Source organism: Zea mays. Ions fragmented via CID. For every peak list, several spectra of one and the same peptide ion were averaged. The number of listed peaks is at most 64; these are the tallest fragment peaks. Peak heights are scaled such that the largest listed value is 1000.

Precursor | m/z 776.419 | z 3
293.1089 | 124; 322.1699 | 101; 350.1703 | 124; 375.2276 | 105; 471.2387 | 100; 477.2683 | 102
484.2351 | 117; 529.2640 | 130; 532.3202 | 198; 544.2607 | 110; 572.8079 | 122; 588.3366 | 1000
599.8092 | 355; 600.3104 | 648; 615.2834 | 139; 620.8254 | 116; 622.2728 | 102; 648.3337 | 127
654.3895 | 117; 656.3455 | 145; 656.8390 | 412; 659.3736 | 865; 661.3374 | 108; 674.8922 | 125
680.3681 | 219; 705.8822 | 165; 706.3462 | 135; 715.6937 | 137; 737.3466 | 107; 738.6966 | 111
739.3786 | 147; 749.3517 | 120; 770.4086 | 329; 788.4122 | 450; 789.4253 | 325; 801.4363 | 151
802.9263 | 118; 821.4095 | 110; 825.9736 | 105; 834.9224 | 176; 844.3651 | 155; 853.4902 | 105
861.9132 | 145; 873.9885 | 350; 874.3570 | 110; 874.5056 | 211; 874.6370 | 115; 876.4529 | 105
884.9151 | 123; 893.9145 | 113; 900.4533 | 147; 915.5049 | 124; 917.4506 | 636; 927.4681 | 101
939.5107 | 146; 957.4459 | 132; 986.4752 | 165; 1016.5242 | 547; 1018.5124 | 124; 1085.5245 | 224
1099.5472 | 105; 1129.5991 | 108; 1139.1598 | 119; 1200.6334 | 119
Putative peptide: LKPWDM(ox)AAGVLIVEEAGGVVTR, fairly high; alternatively LKPW(ox)DMAAGVLIVEEAGGVVTR, very low
Formula: C104H171N27O31S; Share of listed intensity explained: 44%
Fragment annotation (top candidate): y3 = 375.2276, int. IVEE = 471.2387, y6 = 588.3366, b11^2 = 599.8092, b12^2 = 656.3455, y7 = 659.3736, b13^2 = 705.8822, b14^2 = 770.4086, y8 = 788.4122, y8+i = 789.4253, b15^2 = 834.9224, y9 = 917.4506, b18^2 = 927.4681, y10 = 1016.5242, b10 = 1085.5245, y11 = 1129.5991